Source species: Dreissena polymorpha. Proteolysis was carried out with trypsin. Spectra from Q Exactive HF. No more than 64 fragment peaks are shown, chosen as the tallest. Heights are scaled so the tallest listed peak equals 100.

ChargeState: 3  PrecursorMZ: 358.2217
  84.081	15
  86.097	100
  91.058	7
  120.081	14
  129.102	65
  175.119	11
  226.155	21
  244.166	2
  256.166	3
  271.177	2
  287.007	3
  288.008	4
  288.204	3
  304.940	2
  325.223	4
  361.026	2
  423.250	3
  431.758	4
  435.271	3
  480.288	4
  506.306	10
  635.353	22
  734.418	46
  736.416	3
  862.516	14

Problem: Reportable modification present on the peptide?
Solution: No, none.

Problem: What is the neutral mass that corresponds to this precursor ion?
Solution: Taking the proton mass 1.00728 off the m/z and then multiplying by 3 gives 1071.643 Da.

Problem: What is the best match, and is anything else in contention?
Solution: IPKVEAFIR [near certain, 99%]

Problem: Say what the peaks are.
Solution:
84.081	imm(K-NH3)
86.097	imm(L/I)
120.081	imm(F)
175.119	y1
226.155	internal PK
271.177	y2-NH3
288.204	y2
325.223	internal PKV
423.250	y7-NH3^2
431.758	y7^2
435.271	y3
480.288	y8^2
506.306	y4
635.353	y5
734.418	y6
862.516	y7

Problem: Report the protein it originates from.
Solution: beta-N-acetylhexosaminidase (DPMN_001001, A0A9D4MGY9), residues 866 to 874; number of other genes with the same peptide: 1.

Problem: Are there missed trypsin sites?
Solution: 1 missed: after K3.

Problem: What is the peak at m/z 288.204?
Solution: m/z 288.204: y2, the last 2 residues (IR), charge 1+.